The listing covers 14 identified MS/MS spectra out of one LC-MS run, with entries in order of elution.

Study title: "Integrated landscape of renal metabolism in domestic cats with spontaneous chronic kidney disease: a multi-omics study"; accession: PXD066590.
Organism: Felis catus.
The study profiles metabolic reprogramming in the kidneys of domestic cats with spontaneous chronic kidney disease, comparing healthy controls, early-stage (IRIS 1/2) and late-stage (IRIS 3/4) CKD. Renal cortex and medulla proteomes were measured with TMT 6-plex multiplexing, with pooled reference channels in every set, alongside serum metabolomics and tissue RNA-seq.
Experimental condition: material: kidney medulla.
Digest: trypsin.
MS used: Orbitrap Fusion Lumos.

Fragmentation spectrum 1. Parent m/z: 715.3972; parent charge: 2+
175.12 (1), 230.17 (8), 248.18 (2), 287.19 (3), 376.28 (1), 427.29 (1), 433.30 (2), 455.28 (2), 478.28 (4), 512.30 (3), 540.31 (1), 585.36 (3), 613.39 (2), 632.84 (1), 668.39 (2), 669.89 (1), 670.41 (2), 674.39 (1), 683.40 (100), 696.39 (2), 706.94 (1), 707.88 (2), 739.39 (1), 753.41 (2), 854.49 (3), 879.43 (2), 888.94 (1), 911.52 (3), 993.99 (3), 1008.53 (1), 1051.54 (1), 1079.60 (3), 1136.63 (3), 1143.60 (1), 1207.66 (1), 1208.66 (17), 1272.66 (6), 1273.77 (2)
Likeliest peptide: [TMT6plex]-GPAGPSGPM[Oxidation]GK[TMT6plex]
ID confidence: 90%
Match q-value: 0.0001
Observed mass: 1428.780 Da
Annotated peaks: intact tag (230.17), b1+ (287.19), y1+ (376.28), a3+ (427.29), y2+ (433.30), b3+ (455.28), b4+ (512.30), y4-CH4SO+ (613.39), a6+ (668.39), y5-CH4SO+ (670.41), parent-CH4SO++ (683.40), b6+ (696.39), b7+ (753.41), y7-CH4SO+ (854.49), y8-CH4SO+ (911.52), y10-CH4SO+ (1079.60), y10+ (1143.60)

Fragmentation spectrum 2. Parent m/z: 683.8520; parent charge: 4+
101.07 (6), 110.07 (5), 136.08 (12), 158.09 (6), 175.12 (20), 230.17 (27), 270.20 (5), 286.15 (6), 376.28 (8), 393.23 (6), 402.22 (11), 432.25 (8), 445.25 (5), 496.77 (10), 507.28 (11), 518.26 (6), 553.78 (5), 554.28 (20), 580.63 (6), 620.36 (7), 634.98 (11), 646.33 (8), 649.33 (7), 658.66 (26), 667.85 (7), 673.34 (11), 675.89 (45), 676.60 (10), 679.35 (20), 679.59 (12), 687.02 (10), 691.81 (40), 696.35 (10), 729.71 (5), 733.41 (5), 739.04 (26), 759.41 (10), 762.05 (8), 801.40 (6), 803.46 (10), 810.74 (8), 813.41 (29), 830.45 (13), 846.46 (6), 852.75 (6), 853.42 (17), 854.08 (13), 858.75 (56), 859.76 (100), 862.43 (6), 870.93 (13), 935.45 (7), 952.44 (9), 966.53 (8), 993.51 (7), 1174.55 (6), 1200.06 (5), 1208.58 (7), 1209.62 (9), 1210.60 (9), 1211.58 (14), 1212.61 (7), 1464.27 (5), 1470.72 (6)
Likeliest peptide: [TMT6plex]-YNISREDC[Carbamidomethyl]DK[TMT6plex]YALQSQQR
ID confidence: 99%
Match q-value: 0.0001
Observed mass: 2731.379 Da
Annotated peaks: immonium Q (101.07), immonium Y (136.08), y1-NH3+ (158.09), y1+ (175.12), intact tag (230.17), y2-NH3+ (286.15), b1+ (393.23), b5++ (432.25), b6++ (496.77), b2+ (507.28), y4+ (518.26), b7++ (554.28), b10+++ (580.63), b3+ (620.36), b11+++ (634.98), y5+ (646.33), b12+++ (658.66), y9++ (675.89), parent-H2O++++ (679.35), parent-NH3++++ (679.59), b9++ (691.81), b13+++ (696.35), y10++ (733.41), b14+++ (739.04), y6+ (759.41), b16+++ (810.74), y11++ (813.41), y7+ (830.45), b5-NH3+ (846.46), b17+++ (853.42), y12++ (870.93), y13++ (935.45), y8+ (993.51)

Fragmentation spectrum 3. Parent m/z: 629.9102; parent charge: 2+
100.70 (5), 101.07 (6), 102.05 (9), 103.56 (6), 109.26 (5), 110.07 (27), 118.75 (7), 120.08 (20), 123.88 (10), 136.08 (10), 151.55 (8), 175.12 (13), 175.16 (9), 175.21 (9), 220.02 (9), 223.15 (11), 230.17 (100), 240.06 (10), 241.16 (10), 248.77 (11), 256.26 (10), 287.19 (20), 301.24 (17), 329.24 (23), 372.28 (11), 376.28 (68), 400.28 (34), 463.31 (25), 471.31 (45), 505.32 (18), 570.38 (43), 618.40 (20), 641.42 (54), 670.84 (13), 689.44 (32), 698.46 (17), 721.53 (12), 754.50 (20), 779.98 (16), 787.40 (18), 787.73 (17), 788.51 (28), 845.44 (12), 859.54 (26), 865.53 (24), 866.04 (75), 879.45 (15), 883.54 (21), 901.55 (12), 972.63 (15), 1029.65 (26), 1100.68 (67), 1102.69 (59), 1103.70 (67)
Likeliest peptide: [TMT6plex]-GLAVALEK[TMT6plex]
ID confidence: 99%
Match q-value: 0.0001
Observed mass: 1257.806 Da
Annotated peaks: immonium E (102.05), intact tag (230.17), b1+ (287.19), a2+ (372.28), y1+ (376.28), b2+ (400.28), b3+ (471.31), y2+ (505.32), b4+ (570.38), y3+ (618.40), b5+ (641.42), y4+ (689.44), b6+ (754.50), y5+ (788.51), y6+ (859.54), b7-H2O+ (865.53), b7+ (883.54), y7+ (972.63)

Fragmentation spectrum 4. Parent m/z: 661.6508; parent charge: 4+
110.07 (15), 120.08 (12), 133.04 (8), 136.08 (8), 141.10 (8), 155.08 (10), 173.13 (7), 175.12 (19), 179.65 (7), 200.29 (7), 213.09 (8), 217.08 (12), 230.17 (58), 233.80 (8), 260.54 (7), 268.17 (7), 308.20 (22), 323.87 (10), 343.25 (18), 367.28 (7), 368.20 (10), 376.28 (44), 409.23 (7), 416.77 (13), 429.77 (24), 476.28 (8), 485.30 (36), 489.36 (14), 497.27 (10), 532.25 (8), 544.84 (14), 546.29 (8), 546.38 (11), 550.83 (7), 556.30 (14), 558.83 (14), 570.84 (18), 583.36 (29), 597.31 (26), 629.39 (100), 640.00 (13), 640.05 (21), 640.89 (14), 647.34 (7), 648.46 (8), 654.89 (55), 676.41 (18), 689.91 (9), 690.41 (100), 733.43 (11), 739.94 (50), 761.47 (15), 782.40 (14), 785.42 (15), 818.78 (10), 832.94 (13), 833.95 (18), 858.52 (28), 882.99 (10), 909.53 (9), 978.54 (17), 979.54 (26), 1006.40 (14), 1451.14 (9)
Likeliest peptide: [TMT6plex]-EK[TMT6plex]PQAAGPAAVPPLPAGSGLK[TMT6plex]
ID confidence: 90%
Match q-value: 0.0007
Observed mass: 2642.574 Da
Annotated peaks: intact tag (230.17), AVP internal (268.17), PPL internal (308.20), y1+ (376.28), y7++ (429.77), y2+ (489.36), y3+ (546.38), b7++ (570.84), y10++ (583.36), b9++ (654.89), b10++ (690.41), b11++ (739.94), y6+ (761.47), y7+ (858.52)

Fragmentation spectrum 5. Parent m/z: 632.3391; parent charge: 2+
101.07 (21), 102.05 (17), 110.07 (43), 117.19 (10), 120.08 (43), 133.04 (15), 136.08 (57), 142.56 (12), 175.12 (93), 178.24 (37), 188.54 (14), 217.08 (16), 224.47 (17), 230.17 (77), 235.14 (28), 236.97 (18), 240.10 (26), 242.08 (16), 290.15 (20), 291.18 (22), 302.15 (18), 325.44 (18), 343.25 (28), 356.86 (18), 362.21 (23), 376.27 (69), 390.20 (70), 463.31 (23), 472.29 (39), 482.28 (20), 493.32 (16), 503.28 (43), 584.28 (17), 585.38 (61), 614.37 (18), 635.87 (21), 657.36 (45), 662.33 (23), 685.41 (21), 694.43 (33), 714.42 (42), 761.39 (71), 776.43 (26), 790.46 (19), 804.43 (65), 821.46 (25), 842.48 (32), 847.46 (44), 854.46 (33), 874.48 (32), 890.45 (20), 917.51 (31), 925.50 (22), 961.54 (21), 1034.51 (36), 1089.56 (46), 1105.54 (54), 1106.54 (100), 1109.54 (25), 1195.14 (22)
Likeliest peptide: [TMT6plex]-C[Carbamidomethyl]LPGFLGDR
ID confidence: 99%
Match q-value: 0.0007
Observed mass: 1262.664 Da
Annotated peaks: immonium F (120.08), immonium C(cam) (133.04), y1+ (175.12), intact tag (230.17), PGF internal (302.15), a1+ (362.21), b1+ (390.20), b2+ (503.28), b4+ (657.36), y7+ (761.39), a5+ (776.43), b5+ (804.43), y8+ (874.48), b6+ (917.51), b8+ (1089.56)

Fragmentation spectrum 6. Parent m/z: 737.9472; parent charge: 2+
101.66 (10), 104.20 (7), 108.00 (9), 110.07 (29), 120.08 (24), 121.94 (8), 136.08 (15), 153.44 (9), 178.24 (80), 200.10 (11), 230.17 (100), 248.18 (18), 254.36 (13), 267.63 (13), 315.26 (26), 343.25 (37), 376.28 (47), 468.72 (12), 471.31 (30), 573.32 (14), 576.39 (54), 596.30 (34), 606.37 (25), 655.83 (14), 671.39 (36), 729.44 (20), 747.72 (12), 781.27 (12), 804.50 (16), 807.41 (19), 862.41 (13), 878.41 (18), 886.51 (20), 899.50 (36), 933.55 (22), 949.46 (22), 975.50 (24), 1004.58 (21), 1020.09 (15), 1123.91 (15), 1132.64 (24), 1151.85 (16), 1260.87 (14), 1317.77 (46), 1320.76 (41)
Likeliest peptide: [TMT6plex]-LQAEIDSIK[TMT6plex]
ID confidence: 99%
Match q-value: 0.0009
Observed mass: 1473.880 Da
Annotated peaks: intact tag (230.17), a1+ (315.26), b1+ (343.25), y1+ (376.28), b2+ (471.31), y3+ (576.39), b4+ (671.39), parent-NH3++ (729.44), y5+ (804.50), b6+ (899.50), y6+ (933.55), y7+ (1004.58), y8+ (1132.64)

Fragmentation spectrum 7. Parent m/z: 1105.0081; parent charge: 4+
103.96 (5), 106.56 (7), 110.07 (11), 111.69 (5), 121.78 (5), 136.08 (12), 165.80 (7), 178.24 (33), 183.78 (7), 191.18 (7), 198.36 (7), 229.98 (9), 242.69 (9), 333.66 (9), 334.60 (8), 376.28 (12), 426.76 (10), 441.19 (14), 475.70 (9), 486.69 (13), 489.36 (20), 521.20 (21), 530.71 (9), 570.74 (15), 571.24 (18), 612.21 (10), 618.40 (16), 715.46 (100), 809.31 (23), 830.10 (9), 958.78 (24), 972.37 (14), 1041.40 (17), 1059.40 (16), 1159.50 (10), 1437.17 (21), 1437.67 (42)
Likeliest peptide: [TMT6plex]-DSC[Carbamidomethyl]GC[Carbamidomethyl]YSVSSVLPGC[Carbamidomethyl]AEPWNRGENFSC[Carbamidomethyl]TASHPELK[TMT6plex]
ID confidence: 90%
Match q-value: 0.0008
Observed mass: 4416.003 Da
Annotated peaks: immonium H (110.07), immonium Y (136.08), y1+ (376.28), y5++ (426.76), y2+ (489.36), y3+ (618.40), y4+ (715.46), b5+ (809.31), b6+ (972.37), b7-H2O+ (1041.40), b7+ (1059.40), y23++ (1437.17), y23++ 13C (1437.67)

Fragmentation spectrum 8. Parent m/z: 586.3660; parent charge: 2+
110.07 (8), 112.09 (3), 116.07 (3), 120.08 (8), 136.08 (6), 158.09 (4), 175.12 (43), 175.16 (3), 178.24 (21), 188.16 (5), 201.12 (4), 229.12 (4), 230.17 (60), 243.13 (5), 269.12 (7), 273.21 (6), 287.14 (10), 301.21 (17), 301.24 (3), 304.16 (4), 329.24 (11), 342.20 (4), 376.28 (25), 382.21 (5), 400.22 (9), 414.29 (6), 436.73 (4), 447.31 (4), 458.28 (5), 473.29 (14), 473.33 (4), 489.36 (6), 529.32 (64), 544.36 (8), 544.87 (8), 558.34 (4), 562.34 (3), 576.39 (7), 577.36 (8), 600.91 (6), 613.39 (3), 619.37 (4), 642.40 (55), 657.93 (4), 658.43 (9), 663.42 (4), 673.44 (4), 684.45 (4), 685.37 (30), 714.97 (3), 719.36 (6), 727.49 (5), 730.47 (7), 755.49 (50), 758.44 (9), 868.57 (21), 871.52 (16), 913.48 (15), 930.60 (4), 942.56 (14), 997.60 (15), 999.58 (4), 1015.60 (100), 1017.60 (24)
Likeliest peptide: [TMT6plex]-ALDIILER
ID confidence: 99%
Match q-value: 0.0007
Observed mass: 1170.717 Da
Annotated peaks: immonium R-NH3 (112.09), y1-NH3+ (158.09), y1+ (175.12), LD-CO internal (201.12), LD internal (229.12), intact tag (230.17), LE internal (243.13), a1+ (273.21), y2-NH3+ (287.14), b1+ (301.21), y2+ (304.16), LDI internal (342.20), y3-NH3+ (400.22), b2+ (414.29), b3+ (529.32), parent-H2O++ (577.36), b4+ (642.40), a5+ (727.49), b5+ (755.49), y6+ (758.44), b6+ (868.57), y7+ (871.52), b7+ (997.60)

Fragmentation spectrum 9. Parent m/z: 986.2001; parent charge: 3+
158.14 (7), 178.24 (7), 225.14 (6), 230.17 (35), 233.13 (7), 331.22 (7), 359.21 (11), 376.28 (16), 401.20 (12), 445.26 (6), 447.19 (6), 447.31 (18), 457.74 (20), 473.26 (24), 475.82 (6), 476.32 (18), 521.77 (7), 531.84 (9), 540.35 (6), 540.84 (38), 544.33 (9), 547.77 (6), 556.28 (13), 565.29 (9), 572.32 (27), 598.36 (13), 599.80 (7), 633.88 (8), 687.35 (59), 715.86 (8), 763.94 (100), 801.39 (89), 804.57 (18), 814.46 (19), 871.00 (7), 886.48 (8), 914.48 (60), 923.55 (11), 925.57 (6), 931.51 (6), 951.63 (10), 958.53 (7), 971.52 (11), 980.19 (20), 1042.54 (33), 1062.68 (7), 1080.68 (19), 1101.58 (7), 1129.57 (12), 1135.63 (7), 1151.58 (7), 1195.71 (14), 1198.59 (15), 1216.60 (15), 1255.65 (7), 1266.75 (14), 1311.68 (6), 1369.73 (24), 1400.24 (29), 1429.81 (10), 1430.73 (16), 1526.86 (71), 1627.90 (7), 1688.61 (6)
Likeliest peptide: [TMT6plex]-ENVDNLQSSLTPYADEFK[TMT6plex]AK[TMT6plex]
ID confidence: 99%
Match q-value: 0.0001
Observed mass: 2955.578 Da
Annotated peaks: intact tag (230.17), a1+ (331.22), b1+ (359.21), y1+ (376.28), a2+ (445.26), PYAD internal (447.19), y2+ (447.31), b2+ (473.26), y4++ (476.32), y5-H2O++ (531.84), y5++ (540.84), a3+ (544.33), b3+ (572.32), y6++ (598.36), y7++ (633.88), b4+ (687.35), y9++ (763.94), b5+ (801.39), y3+ (804.57), y10++ (814.46), y11++ (871.00), a6+ (886.48), b6+ (914.48), y4+ (951.63), parent-H2O+++ (980.19), b7+ (1042.54), y5-H2O+ (1062.68), y5+ (1080.68), a8+ (1101.58), b8+ (1129.57), y16++ (1135.63), y6+ (1195.71), b9-H2O+ (1198.59), b9+ (1216.60), b18++ (1255.65), y7+ (1266.75), b10-H2O+ (1311.68), y8+ (1429.81), b11+ (1430.73), y9+ (1526.86), y10+ (1627.90)

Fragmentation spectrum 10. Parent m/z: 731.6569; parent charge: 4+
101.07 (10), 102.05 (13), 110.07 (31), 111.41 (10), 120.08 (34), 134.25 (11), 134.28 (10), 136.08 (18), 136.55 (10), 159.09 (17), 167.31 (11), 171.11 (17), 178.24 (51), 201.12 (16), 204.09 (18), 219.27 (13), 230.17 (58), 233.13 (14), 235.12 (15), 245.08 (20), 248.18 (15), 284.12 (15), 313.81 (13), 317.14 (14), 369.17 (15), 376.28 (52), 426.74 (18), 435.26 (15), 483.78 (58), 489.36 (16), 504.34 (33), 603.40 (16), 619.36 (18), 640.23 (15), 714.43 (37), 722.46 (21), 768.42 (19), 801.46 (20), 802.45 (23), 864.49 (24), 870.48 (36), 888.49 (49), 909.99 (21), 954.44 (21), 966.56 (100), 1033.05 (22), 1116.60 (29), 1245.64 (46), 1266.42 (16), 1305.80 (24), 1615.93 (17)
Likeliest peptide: [TMT6plex]-LIEESSIDEVVVTNTVPHEVQK[TMT6plex]
ID confidence: 90%
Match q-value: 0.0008
Observed mass: 2922.598 Da
Annotated peaks: immonium Q (101.07), immonium E (102.05), immonium H (110.07), SI internal (201.12), intact tag (230.17), PH internal (235.12), DE internal (245.08), TNT internal (317.14), y1+ (376.28), y5++ (435.26), y6++ (483.78), y2+ (504.34), y3+ (603.40), b4+ (714.43), b5+ (801.46), b6-H2O+ (870.48), b6+ (888.49), y6+ (966.56), b8+ (1116.60), b9+ (1245.64)

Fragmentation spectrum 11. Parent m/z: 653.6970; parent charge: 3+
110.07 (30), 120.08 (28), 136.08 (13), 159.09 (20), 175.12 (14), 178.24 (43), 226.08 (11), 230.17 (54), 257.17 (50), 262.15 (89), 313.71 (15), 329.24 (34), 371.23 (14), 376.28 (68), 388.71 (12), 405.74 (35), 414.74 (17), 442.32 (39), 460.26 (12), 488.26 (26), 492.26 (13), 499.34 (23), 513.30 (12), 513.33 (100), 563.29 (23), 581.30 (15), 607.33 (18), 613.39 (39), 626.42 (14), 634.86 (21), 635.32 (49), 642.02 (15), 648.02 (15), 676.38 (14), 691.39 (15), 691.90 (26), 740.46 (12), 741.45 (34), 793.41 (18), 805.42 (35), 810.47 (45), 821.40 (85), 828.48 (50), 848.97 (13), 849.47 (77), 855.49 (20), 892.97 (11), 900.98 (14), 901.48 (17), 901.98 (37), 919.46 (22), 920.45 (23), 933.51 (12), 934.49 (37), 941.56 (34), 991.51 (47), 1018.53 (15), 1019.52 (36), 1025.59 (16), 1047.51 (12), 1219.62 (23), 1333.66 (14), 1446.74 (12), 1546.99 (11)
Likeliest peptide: [TMT6plex]-EEFWLGLDNLHK[TMT6plex]
ID confidence: 99%
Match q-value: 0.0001
Observed mass: 1958.069 Da
Annotated peaks: immonium H (110.07), immonium F (120.08), immonium W (159.09), intact tag (230.17), y2++ (257.17), y3++ (313.71), y1+ (376.28), a2+ (460.26), b2+ (488.26), y7++ (513.30), y2+ (513.33), a3+ (607.33), y3+ (626.42), b3+ (635.32), parent-NH3+++ (648.02), y4+ (740.46), a4+ (793.41), b4+ (821.40), y5+ (855.49), b5+ (934.49), b6+ (991.51), y7+ (1025.59), b8+ (1219.62), b9+ (1333.66), b10+ (1446.74)

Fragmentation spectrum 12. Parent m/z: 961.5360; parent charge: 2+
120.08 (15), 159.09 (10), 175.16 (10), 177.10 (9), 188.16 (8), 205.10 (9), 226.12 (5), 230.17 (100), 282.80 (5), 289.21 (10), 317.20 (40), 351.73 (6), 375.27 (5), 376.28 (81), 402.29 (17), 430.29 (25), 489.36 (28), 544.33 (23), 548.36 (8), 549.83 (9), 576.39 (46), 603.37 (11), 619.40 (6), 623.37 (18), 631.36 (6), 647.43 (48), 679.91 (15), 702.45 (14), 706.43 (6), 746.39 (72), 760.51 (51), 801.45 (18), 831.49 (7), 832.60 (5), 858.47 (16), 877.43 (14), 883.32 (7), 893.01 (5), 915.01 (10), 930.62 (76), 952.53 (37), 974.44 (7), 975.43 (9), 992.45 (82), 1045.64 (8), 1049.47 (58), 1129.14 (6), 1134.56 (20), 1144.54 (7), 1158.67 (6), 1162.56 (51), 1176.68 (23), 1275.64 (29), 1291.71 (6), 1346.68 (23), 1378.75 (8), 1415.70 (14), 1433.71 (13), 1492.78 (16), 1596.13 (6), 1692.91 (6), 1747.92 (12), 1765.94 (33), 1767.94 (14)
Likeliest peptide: [TMT6plex]-SLNSDMDGILASLK[TMT6plex]
ID confidence: 99%
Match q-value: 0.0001
Observed mass: 1921.057 Da
Annotated peaks: intact tag (230.17), a1+ (289.21), b1+ (317.20), y1+ (376.28), a2+ (402.29), b2+ (430.29), y2+ (489.36), b3+ (544.33), y3+ (576.39), a4+ (603.37), b4+ (631.36), y4+ (647.43), b5+ (746.39), y5+ (760.51), b6+ (877.43), y7+ (930.62), parent-H2O++ (952.53), b7-H2O+ (974.44), b7-NH3+ (975.43), b7+ (992.45), y8+ (1045.64), b8+ (1049.47), a9+ (1134.56), b9-H2O+ (1144.54), y9-H2O+ (1158.67), b9+ (1162.56), y9+ (1176.68), b10+ (1275.64), y10+ (1291.71), b11+ (1346.68), y11+ (1378.75), b12-H2O+ (1415.70), b12+ (1433.71), y12+ (1492.78)

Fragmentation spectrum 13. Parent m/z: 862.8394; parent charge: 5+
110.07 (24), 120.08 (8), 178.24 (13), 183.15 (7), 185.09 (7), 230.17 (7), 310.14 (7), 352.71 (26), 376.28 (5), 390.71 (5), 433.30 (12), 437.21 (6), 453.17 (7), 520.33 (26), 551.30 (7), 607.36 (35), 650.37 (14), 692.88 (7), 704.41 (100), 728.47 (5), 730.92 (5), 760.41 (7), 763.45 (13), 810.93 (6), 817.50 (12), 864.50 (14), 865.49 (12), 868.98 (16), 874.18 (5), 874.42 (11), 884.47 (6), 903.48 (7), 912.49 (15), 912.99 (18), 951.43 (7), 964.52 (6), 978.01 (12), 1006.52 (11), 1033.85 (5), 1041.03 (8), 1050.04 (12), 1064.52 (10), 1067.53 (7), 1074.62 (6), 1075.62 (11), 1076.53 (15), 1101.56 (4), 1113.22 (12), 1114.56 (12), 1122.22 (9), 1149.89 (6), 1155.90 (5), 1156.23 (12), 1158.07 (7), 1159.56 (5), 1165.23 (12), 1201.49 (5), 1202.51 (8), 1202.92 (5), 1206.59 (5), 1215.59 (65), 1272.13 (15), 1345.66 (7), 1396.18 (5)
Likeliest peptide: [TMT6plex]-FSSVLTPTLREFESMGSESDIFTHLGEHELPSSGK[TMT6plex]
ID confidence: 99%
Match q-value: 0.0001
Observed mass: 4309.161 Da
Annotated peaks: immonium H (110.07), immonium F (120.08), PS internal (185.09), intact tag (230.17), y5++ (352.71), y1+ (376.28), y2+ (433.30), HLGE internal (437.21), GEHE internal (453.17), y3+ (520.33), b3+ (551.30), y4+ (607.36), b4+ (650.37), y5+ (704.41), b11++ (730.92), y12++ (760.41), b5+ (763.45), y13++ (810.93), y6+ (817.50), b6+ (864.50), b13++ (868.98), y14++ (884.47), b14-H2O++ (903.48), b14++ (912.49), b14++ 13C (912.99), b15++ (978.01), b16++ (1006.52), b17-H2O++ (1041.03), b17++ (1050.04), b27+++ (1076.53), b18++ (1114.56), b28+++ (1122.22), b19++ (1158.07), b29+++ (1165.23), b30+++ (1202.92), b20-H2O++ (1206.59), b20++ (1215.59), b21++ (1272.13), b22++ (1345.66), b23++ (1396.18)

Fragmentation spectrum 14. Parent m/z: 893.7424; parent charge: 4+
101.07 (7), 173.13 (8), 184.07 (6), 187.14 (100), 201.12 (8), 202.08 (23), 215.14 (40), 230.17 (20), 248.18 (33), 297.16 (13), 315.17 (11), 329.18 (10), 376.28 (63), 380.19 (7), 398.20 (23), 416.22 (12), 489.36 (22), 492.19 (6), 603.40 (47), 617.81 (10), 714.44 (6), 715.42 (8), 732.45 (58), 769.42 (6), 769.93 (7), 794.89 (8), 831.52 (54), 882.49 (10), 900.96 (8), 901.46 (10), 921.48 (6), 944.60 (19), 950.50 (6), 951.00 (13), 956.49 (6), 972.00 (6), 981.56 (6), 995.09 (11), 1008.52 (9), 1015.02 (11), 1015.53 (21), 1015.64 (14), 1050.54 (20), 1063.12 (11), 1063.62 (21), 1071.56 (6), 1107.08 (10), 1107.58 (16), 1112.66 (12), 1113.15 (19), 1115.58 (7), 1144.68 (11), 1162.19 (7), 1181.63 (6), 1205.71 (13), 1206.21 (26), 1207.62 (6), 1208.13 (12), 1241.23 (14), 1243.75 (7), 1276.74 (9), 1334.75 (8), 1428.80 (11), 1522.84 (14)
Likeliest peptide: [TMT6plex]-TLNSISTSTDAASVVHSTDLVVEAIVENLK[TMT6plex]
ID confidence: 90%
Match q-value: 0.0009
Observed mass: 3570.940 Da
Annotated peaks: intact tag (230.17), LNS-H2O internal (297.16), LNS internal (315.17), AASV internal (329.18), y1+ (376.28), y2+ (489.36), y3+ (603.40), y4-H2O+ (714.44), y4-NH3+ (715.42), y4+ (732.45), y5+ (831.52), y6+ (944.60), b17++ (951.00), y7+ (1015.64), b20++ (1115.58), y8+ (1144.68), y9+ (1243.75)